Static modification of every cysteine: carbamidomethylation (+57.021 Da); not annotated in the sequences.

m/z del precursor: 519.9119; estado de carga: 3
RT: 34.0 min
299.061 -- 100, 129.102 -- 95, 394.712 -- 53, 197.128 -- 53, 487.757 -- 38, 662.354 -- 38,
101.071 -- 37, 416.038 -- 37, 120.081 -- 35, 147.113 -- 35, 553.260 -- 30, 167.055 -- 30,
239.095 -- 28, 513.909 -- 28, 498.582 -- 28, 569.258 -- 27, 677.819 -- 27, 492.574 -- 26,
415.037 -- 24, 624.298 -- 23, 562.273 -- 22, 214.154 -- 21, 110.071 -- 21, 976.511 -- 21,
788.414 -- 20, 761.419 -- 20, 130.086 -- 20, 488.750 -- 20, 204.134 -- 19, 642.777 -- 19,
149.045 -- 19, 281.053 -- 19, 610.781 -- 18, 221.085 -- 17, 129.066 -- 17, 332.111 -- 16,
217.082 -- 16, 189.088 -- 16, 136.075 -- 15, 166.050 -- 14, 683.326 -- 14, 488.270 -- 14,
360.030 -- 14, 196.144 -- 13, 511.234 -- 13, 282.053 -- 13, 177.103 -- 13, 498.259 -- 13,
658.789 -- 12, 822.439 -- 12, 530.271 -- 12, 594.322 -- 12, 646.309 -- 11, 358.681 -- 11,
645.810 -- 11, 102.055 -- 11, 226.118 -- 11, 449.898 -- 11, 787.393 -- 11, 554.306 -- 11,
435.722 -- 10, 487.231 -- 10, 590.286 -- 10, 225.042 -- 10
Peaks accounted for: {"imm(E)": 102.055, "y1-H2O": 129.102, "y1-NH3": 130.086, "imm(Y)": 136.075, "y1": 147.113, "y2": 204.134, "b7^2+": 358.681, "prec-CH4SO^3+": 498.582, "prec-H2O^3+": 513.909, "y5": 553.260, "y6": 624.298, "b8": 787.393}
Peptide call: KGKSEADAM[+15.9949]AYADGK
P(correct): 0.90
Calculated monoisotopic mass: 1556.7141 Da | Matched intensity: 23% | Bond coverage: 6 of 14 | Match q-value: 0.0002 | Neutral mass: 1556.714 Da

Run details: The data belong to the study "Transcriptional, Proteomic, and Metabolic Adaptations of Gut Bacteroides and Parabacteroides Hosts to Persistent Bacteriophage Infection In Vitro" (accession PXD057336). Digestion of the proteins employed trypsin. Recorded with HCD fragmentation (instrument: Orbitrap Exploris 480).